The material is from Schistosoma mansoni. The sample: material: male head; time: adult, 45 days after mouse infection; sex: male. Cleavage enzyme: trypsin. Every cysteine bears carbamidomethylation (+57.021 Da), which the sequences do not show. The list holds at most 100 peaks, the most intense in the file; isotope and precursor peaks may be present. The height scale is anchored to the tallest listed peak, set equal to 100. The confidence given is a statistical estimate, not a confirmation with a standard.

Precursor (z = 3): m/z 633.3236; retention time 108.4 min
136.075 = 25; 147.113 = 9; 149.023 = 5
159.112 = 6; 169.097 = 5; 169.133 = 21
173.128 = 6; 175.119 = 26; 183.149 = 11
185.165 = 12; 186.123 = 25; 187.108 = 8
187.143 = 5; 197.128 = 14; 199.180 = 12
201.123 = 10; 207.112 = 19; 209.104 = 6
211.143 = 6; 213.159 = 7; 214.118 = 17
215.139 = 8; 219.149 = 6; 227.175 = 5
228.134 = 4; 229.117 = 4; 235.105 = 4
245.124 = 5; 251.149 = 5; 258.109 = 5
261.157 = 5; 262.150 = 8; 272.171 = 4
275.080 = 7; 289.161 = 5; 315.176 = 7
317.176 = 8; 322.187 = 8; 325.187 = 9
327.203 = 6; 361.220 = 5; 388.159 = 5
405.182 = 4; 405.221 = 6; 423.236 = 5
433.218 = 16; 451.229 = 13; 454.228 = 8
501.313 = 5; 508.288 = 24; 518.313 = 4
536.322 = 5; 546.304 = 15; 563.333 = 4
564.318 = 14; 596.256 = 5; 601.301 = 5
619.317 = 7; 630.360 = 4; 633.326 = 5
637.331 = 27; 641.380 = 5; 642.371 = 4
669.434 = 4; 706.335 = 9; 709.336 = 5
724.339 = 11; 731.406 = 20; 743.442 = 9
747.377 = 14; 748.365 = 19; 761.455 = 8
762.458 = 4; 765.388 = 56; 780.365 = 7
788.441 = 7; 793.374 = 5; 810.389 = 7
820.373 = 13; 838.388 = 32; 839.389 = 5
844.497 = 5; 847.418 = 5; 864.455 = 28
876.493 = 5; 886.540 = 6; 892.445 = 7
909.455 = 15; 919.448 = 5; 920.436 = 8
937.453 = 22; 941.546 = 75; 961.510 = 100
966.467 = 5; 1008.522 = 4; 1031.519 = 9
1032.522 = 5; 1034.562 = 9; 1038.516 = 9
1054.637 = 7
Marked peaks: 175.12 is y1, 262.15 is y2, 361.22 is y3, 508.29 is y4, 637.33 is y5, 765.39 is y6, 864.46 is y7, 961.51 is y8, 451.23 is b4, 564.32 is b5, 724.34 is b6, 838.39 is b7, 937.45 is b8, 245.12 is y2-NH3, 619.32 is y5-H2O, 747.38 is y6-H2O, 748.37 is y6-NH3, 433.22 is b4-H2O, 546.30 is b5-H2O, 706.34 is b6-H2O, 820.37 is b7-H2O, 919.45 is b8-H2O, 920.44 is b8-NH3, 810.39 is b14-NH3 2+, 215.14 is a2, 423.24 is a4, 536.32 is a5, 909.46 is a8, 633.33 is p 3+, 159.11 is internal VS-CO, 169.10 is internal VS-H2O, 169.13 is internal VP-CO, 186.12 is internal NV-CO, 187.11 is internal VS, 197.13 is internal VP, 209.10 is internal AH, 214.12 is internal NV, 228.13 is internal VQ, 251.15 is internal HL, 258.11 is internal QE, 275.08 is internal CN, 322.19 is internal IAH, 325.19 is internal PVQ, 454.23 is internal PVQE, 601.30 is internal PVQEF, 839.39 is b7 isotope
Peptide call: EIAHLCNVPVQEFVSR
How sure: confident, 99%
Could also be: -
PTMs: only the fixed ones
Chemical formula: C83H132N24O25S
Calculated monoisotopic mass: 1896.9516 Da
Bond coverage: 12 of 15
Measured neutral mass: 1896.949 Da
Stretches of unproven order: E1-H4